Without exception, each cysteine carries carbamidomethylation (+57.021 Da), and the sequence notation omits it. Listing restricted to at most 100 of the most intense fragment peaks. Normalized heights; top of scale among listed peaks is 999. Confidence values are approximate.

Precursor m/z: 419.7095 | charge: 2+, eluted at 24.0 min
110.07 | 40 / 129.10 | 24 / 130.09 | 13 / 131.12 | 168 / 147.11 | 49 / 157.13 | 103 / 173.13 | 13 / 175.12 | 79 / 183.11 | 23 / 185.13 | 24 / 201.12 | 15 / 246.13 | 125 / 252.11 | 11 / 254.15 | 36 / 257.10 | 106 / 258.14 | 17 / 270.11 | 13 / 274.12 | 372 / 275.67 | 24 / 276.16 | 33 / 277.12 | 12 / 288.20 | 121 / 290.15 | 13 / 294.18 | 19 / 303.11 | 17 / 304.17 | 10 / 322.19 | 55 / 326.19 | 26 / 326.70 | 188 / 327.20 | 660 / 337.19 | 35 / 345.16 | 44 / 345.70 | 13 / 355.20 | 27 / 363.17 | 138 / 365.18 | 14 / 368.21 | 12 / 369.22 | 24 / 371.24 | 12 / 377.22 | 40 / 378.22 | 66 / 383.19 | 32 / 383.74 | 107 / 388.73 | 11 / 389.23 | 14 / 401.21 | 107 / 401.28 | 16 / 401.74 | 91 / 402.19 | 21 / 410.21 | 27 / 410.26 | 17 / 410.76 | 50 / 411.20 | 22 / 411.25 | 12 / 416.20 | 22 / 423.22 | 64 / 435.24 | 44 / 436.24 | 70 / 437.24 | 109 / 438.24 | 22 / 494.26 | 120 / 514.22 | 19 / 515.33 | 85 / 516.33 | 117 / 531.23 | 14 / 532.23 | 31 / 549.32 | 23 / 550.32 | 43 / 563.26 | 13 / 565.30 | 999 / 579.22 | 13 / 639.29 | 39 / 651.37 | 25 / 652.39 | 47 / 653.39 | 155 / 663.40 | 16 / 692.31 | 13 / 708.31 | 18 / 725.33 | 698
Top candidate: LCAAFEK
ID confidence: almost certain
Mods: only the fixed ones
Formula: C37H59N9O11S
Calculated monoisotopic mass: 837.4055 Da
Precursor mass error: -1.2 ppm
Share of listed intensity explained: 45%
Bond coverage: 6 of 6
Stretches of unproven order: none
Assignments: y1-H2O 129.10, y1-NH3 130.09, y1 147.11, a2 246.13, y2-H2O 258.14, b2 274.12, y2 276.16, int. FE 277.12, int. AAF 290.15, int. CAA 303.11, b3 345.16, y6 2+ 363.17, b4 416.20, y3 423.22, y4 494.26, b5 563.26, y5 565.30, b6 692.31, y6-NH3 708.31, y6 725.33

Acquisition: Sample conditions: run type: standard. MS2 fragmentation method: HCD. Source: synthetic peptides.